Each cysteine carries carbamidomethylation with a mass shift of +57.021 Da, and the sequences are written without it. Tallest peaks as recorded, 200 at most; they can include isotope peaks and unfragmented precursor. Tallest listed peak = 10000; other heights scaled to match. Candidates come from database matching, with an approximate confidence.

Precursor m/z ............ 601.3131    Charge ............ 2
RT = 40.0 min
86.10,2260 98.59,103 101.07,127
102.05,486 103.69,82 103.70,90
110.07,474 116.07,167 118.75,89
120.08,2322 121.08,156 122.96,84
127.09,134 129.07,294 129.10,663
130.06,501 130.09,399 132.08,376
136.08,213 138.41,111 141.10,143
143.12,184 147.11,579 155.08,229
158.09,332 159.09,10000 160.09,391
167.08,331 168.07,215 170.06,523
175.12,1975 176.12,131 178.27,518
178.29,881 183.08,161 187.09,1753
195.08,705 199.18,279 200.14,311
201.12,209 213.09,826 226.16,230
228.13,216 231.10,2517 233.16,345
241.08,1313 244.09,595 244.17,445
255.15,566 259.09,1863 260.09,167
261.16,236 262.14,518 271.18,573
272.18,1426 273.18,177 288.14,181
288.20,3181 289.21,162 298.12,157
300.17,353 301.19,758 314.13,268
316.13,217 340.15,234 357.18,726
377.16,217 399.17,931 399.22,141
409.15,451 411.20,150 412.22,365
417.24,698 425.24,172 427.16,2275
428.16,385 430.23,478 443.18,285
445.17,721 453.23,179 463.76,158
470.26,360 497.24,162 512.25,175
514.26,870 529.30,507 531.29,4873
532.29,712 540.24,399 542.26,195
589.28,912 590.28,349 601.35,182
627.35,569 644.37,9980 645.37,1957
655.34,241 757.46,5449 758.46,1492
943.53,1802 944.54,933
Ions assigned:
mz,ion
175.12,y1
288.20,y2
417.24,y3
531.29,y4
644.37,y5
757.46,y6
943.53,y7
259.09,b2
445.17,b3
158.09,y1-NH3
271.18,y2-NH3
514.26,y4-NH3
627.35,y5-NH3
463.76,y7-NH3(2+)
241.08,b2-H2O
427.16,b3-H2O
540.24,b4-H2O
102.05,a1
231.10,a2
228.13,internal LN
244.09,internal NE
272.18,internal WL-CO
288.14,internal EW-CO
298.12,internal EW-H2O
300.17,internal WL
316.13,internal EW
357.18,internal LNE
470.26,internal LLNE
86.10,immonium L/I
159.09,immonium W
160.09,immonium W M+1
176.12,y1 M+1
260.09,b2 M+1
273.18,internal WL-CO M+1
289.21,y2 M+1
428.16,b3-H2O M+1
532.29,y4 M+1
645.37,y5 M+1
758.46,y6 M+1
944.54,y7 M+1
Rank 1: EEWLLNEIR
Estimated confidence: firm
Modified residues: none
Molecular formula: C54H84N14O17
Monoisotopic mass: 1200.6139 Da
Error: -1.9 ppm
Intensity explained: 72%
Bond coverage: 7 of 8
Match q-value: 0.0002
Measured neutral mass: 1200.612 Da
Residues the ladder does not order: none

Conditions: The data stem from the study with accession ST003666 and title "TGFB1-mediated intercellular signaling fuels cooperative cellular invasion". Sample organism: Homo sapiens. Recorded for this sample: material: conditioned medium; strain: follower subpopulation. Peptides were produced with trypsin as the protease. Acquired on Thermo Orbitrap Fusion Lumos Tribrid with HCD.